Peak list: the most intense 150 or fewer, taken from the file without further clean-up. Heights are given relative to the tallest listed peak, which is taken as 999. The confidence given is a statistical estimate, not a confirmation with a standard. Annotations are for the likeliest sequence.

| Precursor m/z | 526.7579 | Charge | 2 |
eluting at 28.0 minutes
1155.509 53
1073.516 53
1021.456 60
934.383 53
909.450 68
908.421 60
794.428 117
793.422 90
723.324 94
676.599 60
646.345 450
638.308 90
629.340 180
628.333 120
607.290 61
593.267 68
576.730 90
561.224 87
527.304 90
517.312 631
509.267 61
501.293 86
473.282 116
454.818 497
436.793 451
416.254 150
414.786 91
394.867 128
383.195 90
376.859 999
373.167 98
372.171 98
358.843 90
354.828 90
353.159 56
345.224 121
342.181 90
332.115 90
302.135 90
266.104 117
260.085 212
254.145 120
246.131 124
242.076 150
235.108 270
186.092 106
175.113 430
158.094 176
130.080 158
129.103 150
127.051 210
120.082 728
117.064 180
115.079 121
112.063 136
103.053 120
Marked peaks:
| m/z | ion |
|---|---|
| 117.064 | a2 |
| 120.082 | imm. F |
| 127.051 | b2-H2O |
| 158.094 | y1-NH3 |
| 242.076 | b3-H2O |
| 260.085 | b3 |
| 302.135 | int. ETA |
| 345.224 | y3 |
| 416.254 | y4 |
| 517.312 | y5 |
| 628.333 | y6-H2O |
| 646.345 | y6 |
| 793.422 | y7 |
Proposed peptide: GSDFETAVAR, strong
Mods: none
Calculated mass: 1051.4934 Da
Intensity explained: 35%
Cleavages seen: 5 of 9
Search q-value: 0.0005
Source protein: Pyruvate carboxylase (Cgl0689, H7C7K2)
Species: Corynebacterium glutamicum
Precursor neutral mass: 1051.501 Da
Order not shown by the fragments: G1-D3, V8-R10

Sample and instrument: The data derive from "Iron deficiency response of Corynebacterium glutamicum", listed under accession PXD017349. Sample: Corynebacterium glutamicum ATCC 13032. Cells disrupted by bead beating; soluble proteins digested in solution with trypsin; ultrafiltered through a 10 kDa filter; nanoLC-MS/MS shotgun (DDA) and SWATH-MS on a TripleTOF 6600. Recorded for this sample: strain: ATCC 13032; genotype: wild type; material: cells; medium: glucose minimal medium; time: late exponential phase; treatment: regular iron; dose: 36 µM iron. Proteins were subjected to digestion with trypsin. The mass spectrometer used for acquisition was TripleTOF 6600.